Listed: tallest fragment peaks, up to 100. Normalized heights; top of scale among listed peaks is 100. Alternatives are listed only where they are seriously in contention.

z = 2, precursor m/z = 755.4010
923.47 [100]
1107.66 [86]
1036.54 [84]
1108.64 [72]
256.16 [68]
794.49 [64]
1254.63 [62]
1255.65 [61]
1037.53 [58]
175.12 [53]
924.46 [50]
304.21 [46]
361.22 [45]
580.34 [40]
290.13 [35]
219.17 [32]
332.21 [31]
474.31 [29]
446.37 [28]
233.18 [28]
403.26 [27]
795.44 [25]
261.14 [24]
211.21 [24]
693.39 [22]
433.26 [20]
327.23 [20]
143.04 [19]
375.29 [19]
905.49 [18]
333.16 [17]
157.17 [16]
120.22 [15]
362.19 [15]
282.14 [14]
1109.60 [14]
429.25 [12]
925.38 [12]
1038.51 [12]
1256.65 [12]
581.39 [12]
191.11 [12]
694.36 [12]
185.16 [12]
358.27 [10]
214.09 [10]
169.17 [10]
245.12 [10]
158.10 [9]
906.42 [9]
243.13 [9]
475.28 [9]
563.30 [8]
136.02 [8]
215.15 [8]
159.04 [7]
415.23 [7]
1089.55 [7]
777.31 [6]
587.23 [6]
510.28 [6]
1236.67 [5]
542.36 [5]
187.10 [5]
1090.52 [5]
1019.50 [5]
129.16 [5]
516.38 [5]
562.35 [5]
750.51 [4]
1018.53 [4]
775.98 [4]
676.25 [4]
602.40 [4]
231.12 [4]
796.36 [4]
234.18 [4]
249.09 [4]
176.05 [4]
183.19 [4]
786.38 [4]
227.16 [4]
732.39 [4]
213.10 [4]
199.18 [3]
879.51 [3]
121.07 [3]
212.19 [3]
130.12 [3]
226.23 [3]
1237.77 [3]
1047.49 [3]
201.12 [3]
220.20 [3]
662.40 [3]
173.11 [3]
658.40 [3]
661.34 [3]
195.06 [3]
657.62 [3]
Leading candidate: AAIFAIETLFEER (prob. 0.99)
Modified residues: none; Formula: C70H108N16O21; Theoretical neutral mass: 1508.7875 Da; Precursor mass error: -0.0 ppm; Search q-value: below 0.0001; Source protein: Methionine synthase (metH, A0QZX6)
Matched peaks: imm. F at 120.22, b2 at 143.04, y1-H2O at 157.17, y1 at 175.12, b3 at 256.16, y2 at 304.21, a4 at 375.29, b4 at 403.26, y3-H2O at 415.23, y3 at 433.26, a5 at 446.37, b5 at 474.31, b5 isotope at 475.28, y4-H2O at 562.35, y4-NH3 at 563.30, y4 at 580.34, y4 isotope at 581.39, y5 at 693.39, y5 isotope at 694.36, y6-NH3 at 777.31, y6 at 794.49, y6 isotope at 795.44, y7-H2O at 905.49, y7 at 923.47, y7 isotope at 924.46, y8-H2O at 1018.53, y8-NH3 at 1019.50, y8 at 1036.54, y8 isotope at 1037.53, y9-H2O at 1089.55, y9 at 1107.66, y9 isotope at 1108.64, y10-H2O at 1236.67, y10-H2O isotope at 1237.77, y10 at 1254.63, y10 isotope at 1255.65

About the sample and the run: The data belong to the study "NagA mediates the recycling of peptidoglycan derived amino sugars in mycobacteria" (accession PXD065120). The sample was sourced from Mycolicibacterium smegmatis. Recorded for this sample: material: whole cells; medium: Middlebrook 7H9; time: mid-exponential phase (OD600 0.8); genotype: wild type. Proteolysis: trypsin. Note that the instrument was Orbitrap Fusion. Fragment m/z values are accurate only to about 0.5.